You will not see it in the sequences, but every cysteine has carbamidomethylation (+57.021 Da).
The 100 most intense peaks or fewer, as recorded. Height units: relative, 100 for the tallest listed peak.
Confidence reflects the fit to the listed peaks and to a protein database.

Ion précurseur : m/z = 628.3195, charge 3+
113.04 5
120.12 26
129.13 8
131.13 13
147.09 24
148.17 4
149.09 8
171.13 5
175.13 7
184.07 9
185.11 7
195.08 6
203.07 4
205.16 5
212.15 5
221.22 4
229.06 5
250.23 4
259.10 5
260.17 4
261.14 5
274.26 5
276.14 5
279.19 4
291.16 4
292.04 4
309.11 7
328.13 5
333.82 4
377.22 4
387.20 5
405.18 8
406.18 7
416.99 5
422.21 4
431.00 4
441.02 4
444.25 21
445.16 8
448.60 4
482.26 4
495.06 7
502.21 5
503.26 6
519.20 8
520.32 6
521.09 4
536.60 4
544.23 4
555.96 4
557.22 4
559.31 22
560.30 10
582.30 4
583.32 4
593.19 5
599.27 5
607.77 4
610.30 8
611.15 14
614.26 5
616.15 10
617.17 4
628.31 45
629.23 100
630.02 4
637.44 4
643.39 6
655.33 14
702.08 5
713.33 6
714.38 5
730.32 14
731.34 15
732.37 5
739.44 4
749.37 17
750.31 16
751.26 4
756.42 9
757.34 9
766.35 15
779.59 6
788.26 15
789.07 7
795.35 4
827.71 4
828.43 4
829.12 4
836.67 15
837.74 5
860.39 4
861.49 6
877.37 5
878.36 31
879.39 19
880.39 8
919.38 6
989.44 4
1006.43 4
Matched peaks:
m/z 175.13: y1
m/z 274.26: y2
m/z 387.20: y3
m/z 444.25: y4
m/z 559.31: y5
m/z 749.37: y6
m/z 878.36: y7
m/z 1006.43: y8
m/z 739.44: y12++
m/z 788.26: y13++
m/z 836.67: y14++
m/z 212.15: b2
m/z 309.11: b3
m/z 616.15: b6
m/z 730.32: b7
m/z 877.37: b8
m/z 195.08: b2-NH3
m/z 292.04: b3-NH3
m/z 599.27: b6-NH3
m/z 713.33: b7-NH3
m/z 184.07: a2
m/z 120.12: imm(F)
m/z 445.16: y4 M+1
m/z 560.30: y5 M+1
m/z 617.17: b6 M+1
m/z 879.39: y7 M+1
Plausible peptides: {"NPPPPINFQEW[+3.9949]DGLVR": "fairly confident, 90%"}
Modified residues: oxidation to kynurenine on W11; Formula: C86H127N23O25; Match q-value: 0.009; Protein: Dimethyladenosine transferase (Dimt1, Q9D0D4); Residues: 213-228; Organism: Mus musculus

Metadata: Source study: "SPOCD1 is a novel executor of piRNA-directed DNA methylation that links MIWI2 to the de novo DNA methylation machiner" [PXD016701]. The sample was prepared from Mus musculus. Recorded for this sample: material: foetal testis; time: embryonic day 16.5; genotype: wild type; treatment: benzonase; extract: anti-HA immunoprecipitation. Digestion was done with trypsin. The mass spectrometer used was Orbitrap Fusion Lumos, with HCD as the fragmentation method. Fragments were measured at unit resolution, so match them within 0.5 m/z.